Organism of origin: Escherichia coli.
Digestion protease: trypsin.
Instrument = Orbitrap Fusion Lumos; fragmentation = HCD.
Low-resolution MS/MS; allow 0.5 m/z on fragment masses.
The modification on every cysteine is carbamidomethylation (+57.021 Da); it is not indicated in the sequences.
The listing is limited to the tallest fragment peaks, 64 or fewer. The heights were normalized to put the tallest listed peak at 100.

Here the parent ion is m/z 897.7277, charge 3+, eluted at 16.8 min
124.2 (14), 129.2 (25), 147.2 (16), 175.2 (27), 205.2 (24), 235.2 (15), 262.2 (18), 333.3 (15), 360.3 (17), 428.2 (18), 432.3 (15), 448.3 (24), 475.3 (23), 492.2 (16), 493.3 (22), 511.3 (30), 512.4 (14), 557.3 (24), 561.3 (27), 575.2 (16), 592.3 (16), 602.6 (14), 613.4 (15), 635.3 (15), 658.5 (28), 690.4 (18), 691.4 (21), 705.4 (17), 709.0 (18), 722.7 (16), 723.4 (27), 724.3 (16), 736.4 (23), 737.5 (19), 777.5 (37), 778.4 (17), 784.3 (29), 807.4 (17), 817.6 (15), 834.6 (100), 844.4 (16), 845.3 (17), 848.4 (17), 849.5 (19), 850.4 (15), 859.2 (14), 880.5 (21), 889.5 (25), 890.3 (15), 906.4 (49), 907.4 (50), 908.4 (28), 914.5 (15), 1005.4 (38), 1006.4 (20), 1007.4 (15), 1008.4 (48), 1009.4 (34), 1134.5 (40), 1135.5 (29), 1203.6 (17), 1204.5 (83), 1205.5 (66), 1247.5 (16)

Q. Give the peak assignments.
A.
| m/z | ion |
|---|---|
| 175.2 | y1 +R |
| 432.3 | y3 +KE |
| 561.3 | y4 +E |
| 690.4 | y5 +E |
| 777.5 | y6 +S |
| 906.4 | y7 +E |
| 1005.4 | y8 +V |
| 1134.5 | y9 +E |
| 1247.5 | y10 +I |
| 492.2 | b4 |
| 848.4 | b7 +KID |
| 658.5 | b11^2 |
| 722.7 | b12^2 +E |
| 889.5 | y7-NH3 |
| 235.2 | a2 |
| 778.4 | y6 13C |
| 890.3 | y7-NH3 13C |
| 1006.4 | y8 13C |
| 1135.5 | y9 13C |

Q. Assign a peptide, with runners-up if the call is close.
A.
* M[Oxidation]DNDKIDQHSDEIEVESEEKER, probability 0.99